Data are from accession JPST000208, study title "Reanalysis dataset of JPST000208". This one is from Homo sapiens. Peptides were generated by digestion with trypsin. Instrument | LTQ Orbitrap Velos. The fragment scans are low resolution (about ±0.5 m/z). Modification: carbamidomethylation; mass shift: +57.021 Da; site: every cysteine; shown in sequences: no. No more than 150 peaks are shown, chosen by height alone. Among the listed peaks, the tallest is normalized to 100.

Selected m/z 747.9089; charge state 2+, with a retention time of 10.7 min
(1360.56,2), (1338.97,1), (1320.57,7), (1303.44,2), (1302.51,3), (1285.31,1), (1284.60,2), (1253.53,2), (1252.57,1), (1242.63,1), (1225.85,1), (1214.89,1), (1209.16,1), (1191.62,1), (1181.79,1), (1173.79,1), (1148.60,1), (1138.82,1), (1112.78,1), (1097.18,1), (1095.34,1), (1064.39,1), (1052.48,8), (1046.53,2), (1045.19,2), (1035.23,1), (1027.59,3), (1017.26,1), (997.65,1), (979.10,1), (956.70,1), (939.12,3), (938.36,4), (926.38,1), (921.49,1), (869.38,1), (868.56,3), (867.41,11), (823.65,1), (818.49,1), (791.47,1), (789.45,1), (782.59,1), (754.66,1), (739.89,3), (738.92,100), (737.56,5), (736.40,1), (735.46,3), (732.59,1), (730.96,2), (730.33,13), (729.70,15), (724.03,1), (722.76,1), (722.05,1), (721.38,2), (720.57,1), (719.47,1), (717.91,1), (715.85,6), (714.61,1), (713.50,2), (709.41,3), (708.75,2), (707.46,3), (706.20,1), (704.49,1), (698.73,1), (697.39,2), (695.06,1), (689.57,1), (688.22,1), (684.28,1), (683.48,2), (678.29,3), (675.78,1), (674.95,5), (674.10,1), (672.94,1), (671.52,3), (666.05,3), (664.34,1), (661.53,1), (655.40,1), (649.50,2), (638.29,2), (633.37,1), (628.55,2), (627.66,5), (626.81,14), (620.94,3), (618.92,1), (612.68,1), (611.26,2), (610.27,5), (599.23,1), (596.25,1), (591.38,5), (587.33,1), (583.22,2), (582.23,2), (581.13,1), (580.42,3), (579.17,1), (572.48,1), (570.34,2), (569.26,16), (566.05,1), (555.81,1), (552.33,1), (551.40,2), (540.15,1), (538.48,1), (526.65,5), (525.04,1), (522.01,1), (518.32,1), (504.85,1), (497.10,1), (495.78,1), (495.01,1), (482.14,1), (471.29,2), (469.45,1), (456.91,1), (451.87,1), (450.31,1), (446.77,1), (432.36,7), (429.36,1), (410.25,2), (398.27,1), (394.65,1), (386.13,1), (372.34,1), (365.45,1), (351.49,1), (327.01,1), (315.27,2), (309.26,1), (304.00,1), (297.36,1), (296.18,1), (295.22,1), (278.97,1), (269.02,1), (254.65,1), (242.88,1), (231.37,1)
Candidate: EIAENALGKHKER
Confidence in the match: 99%
Formula: C63H107N21O21
Theoretical neutral mass: 1493.7950 Da
Error: +5.5 ppm
Intensity explained: 50%
Bond coverage: 8 of 12
Species: Homo sapiens
Order taken from the database: E1-I2, L7-G8, H10-E12
Ion assignments:
* 569.26 = y4
* 697.39 = y5
* 867.41 = y7
* 938.36 = y8
* 1052.48 = y9
* 526.65 = y9^2
* 591.38 = y10^2
* 626.81 = y11^2
* 1320.57 = b12
* 582.23 = y10-H2O^2
* 610.27 = b6-H2O
* 1046.53 = b10-NH3
* 1302.51 = b12-H2O
* 738.92 = prec-H2O^2
* 570.34 = y4 iso1
* 611.26 = b6-H2O iso1
* 868.56 = y7 iso1
* 1303.44 = b12-H2O iso1